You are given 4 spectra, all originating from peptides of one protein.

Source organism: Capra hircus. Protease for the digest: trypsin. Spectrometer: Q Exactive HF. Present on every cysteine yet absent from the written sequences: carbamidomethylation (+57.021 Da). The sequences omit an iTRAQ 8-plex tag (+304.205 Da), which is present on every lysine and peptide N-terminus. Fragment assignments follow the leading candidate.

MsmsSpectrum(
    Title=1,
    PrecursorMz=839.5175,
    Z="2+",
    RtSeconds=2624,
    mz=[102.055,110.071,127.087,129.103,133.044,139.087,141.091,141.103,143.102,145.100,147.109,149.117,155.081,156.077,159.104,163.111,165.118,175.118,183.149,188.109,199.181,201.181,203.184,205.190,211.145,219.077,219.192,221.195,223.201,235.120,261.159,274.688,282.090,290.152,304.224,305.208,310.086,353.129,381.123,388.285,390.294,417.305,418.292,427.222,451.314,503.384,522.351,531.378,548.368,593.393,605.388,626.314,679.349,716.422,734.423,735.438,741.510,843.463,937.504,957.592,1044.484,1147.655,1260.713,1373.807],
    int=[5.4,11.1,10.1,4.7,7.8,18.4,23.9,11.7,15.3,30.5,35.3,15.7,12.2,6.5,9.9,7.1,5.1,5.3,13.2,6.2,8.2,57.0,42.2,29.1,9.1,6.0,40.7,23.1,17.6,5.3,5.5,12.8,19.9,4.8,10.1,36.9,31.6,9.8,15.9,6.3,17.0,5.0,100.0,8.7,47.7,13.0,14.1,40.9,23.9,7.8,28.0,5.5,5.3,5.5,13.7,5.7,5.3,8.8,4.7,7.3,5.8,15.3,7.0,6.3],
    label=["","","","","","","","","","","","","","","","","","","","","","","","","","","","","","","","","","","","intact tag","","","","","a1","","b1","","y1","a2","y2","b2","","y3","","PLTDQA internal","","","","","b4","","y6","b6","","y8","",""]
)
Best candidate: LLPLTDQAAK
P(correct): 0.99

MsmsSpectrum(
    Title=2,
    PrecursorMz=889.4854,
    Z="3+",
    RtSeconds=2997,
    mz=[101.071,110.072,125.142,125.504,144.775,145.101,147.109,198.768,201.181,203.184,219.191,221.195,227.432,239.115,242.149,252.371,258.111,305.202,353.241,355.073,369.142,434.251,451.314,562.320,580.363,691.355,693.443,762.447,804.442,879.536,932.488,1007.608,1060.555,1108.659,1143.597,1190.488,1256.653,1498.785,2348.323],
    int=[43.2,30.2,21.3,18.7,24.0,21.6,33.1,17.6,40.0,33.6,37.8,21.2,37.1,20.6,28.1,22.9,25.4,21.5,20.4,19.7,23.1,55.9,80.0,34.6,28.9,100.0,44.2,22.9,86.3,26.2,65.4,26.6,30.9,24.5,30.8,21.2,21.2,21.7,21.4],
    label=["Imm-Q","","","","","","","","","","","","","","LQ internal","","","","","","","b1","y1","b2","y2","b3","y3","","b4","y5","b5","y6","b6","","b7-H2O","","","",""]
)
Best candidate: EQELQQTLQQEQSVLEK
P(correct): 0.99

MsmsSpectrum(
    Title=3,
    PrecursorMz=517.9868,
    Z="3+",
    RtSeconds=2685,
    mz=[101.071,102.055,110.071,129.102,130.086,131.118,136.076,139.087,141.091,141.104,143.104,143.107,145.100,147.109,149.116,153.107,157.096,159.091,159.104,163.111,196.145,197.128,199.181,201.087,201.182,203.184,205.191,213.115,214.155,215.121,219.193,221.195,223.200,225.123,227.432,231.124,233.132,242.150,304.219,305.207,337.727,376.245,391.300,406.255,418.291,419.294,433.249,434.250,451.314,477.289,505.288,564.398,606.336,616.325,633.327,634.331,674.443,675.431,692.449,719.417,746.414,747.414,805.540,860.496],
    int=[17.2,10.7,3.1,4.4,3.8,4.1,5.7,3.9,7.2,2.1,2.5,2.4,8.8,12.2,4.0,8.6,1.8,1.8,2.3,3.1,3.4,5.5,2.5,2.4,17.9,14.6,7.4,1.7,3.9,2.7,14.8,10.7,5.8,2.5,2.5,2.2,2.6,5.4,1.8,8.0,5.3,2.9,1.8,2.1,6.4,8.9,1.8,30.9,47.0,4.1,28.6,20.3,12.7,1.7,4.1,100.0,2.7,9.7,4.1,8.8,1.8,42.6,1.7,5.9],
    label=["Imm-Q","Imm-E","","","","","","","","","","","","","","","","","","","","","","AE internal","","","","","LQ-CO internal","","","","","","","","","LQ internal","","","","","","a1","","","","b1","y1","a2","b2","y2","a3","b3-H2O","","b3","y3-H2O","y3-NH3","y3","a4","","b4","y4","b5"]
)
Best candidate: EAELLQLK
P(correct): 0.99

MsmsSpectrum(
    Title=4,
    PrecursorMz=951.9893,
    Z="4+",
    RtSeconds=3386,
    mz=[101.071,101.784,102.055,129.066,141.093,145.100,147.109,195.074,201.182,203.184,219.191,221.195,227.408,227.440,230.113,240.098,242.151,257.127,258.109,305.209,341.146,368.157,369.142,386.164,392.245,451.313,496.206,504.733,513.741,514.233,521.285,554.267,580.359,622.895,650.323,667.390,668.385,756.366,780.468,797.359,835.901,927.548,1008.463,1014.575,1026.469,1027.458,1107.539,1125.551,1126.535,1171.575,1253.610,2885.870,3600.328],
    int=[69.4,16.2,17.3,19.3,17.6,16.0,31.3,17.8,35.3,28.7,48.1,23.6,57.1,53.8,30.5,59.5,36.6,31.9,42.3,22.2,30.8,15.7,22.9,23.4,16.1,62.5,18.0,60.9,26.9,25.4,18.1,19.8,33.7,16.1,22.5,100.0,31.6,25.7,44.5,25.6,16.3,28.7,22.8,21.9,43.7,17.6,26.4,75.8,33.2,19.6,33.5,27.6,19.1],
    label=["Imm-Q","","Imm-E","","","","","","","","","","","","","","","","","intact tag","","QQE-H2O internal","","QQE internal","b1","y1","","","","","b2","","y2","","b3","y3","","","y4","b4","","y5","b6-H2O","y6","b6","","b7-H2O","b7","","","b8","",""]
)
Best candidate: SEEM[Oxidation]QTVQQEQLLQETQALQQSFLSEK
P(correct): 0.99

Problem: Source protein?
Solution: Plectin (PLEC, A0A452FMX3).